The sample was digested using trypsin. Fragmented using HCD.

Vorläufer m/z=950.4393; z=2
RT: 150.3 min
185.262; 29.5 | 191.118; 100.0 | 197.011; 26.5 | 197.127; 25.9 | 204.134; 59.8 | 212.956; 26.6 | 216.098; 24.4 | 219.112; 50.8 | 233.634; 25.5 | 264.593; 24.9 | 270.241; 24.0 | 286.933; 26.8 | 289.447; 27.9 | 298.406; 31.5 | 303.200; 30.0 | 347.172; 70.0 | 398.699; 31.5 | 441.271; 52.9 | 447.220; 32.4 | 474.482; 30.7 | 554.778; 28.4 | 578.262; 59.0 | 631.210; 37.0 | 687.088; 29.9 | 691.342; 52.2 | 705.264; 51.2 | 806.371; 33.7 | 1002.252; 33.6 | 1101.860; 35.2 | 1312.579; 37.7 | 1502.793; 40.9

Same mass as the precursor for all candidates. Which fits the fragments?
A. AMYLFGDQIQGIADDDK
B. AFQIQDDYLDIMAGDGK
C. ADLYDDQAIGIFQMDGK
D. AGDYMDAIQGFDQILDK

Candidate B. b and y ions that find a matching peak: 0 for A, 8 for B, 2 for C and 0 for D.

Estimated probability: 0.99
Peak annotations: 204.134 (y2) | 447.220 (y5) | 578.262 (y6) | 691.342 (y7) | 806.371 (y8) | 1312.579 (y12) | 219.112 (b2) | 347.172 (b3) | 191.118 (a2)